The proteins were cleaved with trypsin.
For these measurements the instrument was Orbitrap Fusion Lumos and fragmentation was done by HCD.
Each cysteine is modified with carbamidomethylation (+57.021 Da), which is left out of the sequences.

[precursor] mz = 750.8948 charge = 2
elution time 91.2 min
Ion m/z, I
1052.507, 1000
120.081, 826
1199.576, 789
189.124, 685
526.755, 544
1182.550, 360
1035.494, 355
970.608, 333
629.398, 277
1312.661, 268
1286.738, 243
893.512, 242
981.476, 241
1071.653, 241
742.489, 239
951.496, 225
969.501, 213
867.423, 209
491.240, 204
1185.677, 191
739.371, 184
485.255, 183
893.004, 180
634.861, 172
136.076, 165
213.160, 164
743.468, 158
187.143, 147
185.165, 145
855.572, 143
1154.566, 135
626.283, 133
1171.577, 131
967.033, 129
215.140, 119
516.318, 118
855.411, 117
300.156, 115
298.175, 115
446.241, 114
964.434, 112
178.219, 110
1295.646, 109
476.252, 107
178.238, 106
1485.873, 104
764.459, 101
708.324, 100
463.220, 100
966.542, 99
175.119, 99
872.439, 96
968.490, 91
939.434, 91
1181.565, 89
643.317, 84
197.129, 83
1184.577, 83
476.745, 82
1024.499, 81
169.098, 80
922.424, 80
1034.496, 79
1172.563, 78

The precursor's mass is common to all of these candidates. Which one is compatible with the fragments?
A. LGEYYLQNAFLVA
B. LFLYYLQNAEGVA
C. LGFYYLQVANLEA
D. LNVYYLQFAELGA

Candidate A.

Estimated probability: 99%
Peak annotations: 189.12 y2 | 300.16 b3 | 463.22 b4 | 626.28 b5 | 739.37 b6 | 867.42 b7 | 981.48 b8 | 1052.51 b9 | 1199.58 b10 | 1312.66 b11 | 1034.50 b9-H2O | 1181.57 b10-H2O | 1182.55 b10-NH3 | 1171.58 a10 | 185.17 internal LV-CO | 213.16 internal LV | 446.24 internal NAFL | 120.08 Imm-F | 136.08 Imm-Y